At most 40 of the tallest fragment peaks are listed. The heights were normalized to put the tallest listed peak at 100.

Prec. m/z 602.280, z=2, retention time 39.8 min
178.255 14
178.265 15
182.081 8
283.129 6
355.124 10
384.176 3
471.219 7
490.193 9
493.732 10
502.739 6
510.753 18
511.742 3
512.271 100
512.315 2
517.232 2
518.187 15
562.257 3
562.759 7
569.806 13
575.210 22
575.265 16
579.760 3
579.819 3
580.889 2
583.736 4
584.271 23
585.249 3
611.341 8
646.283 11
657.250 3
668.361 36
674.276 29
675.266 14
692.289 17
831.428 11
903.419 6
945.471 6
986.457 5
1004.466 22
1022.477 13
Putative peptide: EENYGVKTTY (prob. 99%)
Modified residues: none
Theoretical neutral mass: 1202.5455 Da
Matched intensity: 66%
Cleavages seen: 8 of 9
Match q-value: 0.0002
Precursor neutral mass: 1202.545 Da
Residues whose order the peaks leave open: none
Assigned peaks: 182.081 y1; 283.129 y2; 384.176 y3; 512.271 y4; 611.341 y5; 668.361 y6; 831.428 y7; 945.471 y8; 692.289 b6; 1022.477 b9; 511.742 b9(2+); 355.124 b3-H2O; 518.187 b4-H2O; 575.210 b5-H2O; 674.276 b6-H2O; 675.266 b6-NH3; 903.419 b8-H2O; 1004.466 b9-H2O; 502.739 b9-H2O(2+)

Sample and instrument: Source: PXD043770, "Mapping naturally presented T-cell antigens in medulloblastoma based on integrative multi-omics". The biological source of the sample is Homo sapiens. Sample conditions: material: brain tumor tissue; clinical group: medulloblastoma; extract: HLA class I immunoprecipitation (W6/32). Protease digestion: not performed. Tandem mass spectra were obtained on Orbitrap Fusion Lumos by means of CID fragmentation.